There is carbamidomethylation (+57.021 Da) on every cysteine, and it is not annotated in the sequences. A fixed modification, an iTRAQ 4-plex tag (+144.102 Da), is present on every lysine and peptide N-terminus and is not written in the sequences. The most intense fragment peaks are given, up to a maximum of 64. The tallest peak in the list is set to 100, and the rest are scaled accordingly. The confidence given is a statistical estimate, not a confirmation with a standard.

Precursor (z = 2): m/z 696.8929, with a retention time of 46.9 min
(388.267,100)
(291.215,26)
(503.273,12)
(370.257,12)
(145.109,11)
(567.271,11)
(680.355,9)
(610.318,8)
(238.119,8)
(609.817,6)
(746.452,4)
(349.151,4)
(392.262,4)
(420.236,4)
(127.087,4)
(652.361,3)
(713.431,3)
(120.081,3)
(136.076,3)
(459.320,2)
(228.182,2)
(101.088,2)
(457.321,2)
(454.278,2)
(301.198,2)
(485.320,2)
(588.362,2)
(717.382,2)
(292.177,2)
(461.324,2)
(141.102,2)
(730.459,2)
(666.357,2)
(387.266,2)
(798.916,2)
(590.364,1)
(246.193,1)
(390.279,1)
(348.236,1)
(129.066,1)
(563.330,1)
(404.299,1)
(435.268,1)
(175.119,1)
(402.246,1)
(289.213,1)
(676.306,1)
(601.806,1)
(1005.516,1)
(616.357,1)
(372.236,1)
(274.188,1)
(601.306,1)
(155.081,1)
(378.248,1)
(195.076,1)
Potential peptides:
1. FQM(ox)IPLDPK | 0.99
Modifications: oxidation on M3
Molecular formula: C59[13C]6H105N13[15N]2O16S
Error: -1.0 ppm
Intensity explained: 68%
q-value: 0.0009
Protein: Thrombospondin-1 (THBS1, P07996)
Neutral mass: 1391.771 Da
Order not shown by the fragments: P5-D7
Peak identities: imm. F at 120.081, tag ion at 145.109, y(1)-NH3 at 274.188, y(1) at 291.215, b(1) at 292.177, y(2)-H2O at 370.257, y(2) at 388.267, b(2) at 420.236, b(3)-CH4SO at 503.273, b(3) at 567.271, b(4)-CH4SO at 616.357, a(4) at 652.361, b(4) at 680.355, y(5) at 713.431, b(7) at 1005.516

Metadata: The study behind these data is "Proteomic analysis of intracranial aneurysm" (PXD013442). The sample under study is from Homo sapiens. Digestion enzyme: trypsin. Instrument and fragmentation method: LTQ Orbitrap, HCD.